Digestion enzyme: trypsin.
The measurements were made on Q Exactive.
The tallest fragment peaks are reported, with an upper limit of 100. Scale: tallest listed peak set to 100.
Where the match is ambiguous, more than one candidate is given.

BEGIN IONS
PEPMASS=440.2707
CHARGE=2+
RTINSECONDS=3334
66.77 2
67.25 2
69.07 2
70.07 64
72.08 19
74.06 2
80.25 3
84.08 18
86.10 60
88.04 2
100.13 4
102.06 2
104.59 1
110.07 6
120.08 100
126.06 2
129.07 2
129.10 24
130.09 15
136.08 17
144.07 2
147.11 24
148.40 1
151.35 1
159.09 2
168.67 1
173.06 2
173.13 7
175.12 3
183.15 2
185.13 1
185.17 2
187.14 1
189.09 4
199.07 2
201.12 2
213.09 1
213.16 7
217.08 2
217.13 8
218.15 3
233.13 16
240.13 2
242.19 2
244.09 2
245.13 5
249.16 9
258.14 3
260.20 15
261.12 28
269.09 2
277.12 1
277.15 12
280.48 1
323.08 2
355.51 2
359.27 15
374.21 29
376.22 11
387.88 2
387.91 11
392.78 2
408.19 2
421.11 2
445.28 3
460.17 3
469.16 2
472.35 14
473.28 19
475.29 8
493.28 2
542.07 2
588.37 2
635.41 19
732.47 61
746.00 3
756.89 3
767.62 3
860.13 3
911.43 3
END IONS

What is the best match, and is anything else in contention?
FPYIVLK 99%

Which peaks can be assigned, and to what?
- imm. F, 120.08
- imm. P, 70.07
- y(6), 732.47
- imm. L/I, 86.10
- int. PYI, 374.21
- int. PY, 261.12
- y(1)-H2O, 129.10
- y(1), 147.11
- int. PYIV, 473.28
- imm. V, 72.08
- y(5), 635.41
- imm. K-NH3, 84.08
- imm. Y, 136.08
- int. PY-CO, 233.13
- y(2), 260.20
- y(1)-NH3, 130.09
- y(3), 359.27
- y(4), 472.35
- int. YI, 277.15
- int. YIV, 376.22
- int. YI-CO, 249.16
- a(2), 217.13
- int. IV, 213.16
- b(2), 245.13
- b(3), 408.19
- y(2)-H2O, 242.19
- int. IV-CO, 185.17